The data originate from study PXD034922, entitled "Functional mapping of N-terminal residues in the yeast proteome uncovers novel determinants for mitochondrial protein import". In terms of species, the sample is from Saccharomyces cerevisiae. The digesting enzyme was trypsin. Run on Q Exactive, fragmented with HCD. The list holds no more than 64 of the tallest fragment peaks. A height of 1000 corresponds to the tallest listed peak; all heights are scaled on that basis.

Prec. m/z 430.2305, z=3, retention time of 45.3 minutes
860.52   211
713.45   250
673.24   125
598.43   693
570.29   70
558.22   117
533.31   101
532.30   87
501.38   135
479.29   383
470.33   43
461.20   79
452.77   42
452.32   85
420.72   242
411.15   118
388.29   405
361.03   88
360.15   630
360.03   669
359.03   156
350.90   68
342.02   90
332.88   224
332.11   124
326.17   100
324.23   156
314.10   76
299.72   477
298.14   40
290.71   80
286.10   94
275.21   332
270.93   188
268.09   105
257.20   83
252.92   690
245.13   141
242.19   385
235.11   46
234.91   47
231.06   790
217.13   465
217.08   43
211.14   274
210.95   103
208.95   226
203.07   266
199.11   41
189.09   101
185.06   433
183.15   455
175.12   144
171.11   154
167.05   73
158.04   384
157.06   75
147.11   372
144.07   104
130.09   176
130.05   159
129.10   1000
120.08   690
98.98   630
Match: N(deam)DTPFDPILKK
Reliability: 0.98
Alternative assignments: -
Intensity explained: 51%; Cleavages seen: 9 of 10; From protein: N-terminal acetyltransferase A complex subunit NAT1 (NAT1, P12945); Location: 761-771; Protein's organism: Saccharomyces cerevisiae; Precursor neutral mass: 1287.670 Da; Order not shown by the fragments: N1-D2
Peaks accounted for: 129.10 [y(1)-H2O]; 231.06 [b(2)]; 598.43 [y(5)]; 120.08 [imm(F)]; 360.15 [internal-PFD]; 299.72 [y(5)++]; 388.29 [y(3)]; 479.29 [y(8)++]; 147.11 [y(1)]; 275.21 [y(2)]; 203.07 [a(2)]; 713.45 [y(6)]; 860.52 [y(7)]; 130.09 [y(1)-NH3]; 324.23 [internal-PIL]; 501.38 [y(4)]; 673.24 [b(6)-H2O]; 332.11 [b(3)]; 411.15 [b(4)-H2O]; 558.22 [b(5)-H2O]; 326.17 [internal-DPI]; 452.32 [internal-PILK]; 257.20 [y(2)-H2O]; 461.20 [internal-DTPF]; 314.10 [b(3)-H2O]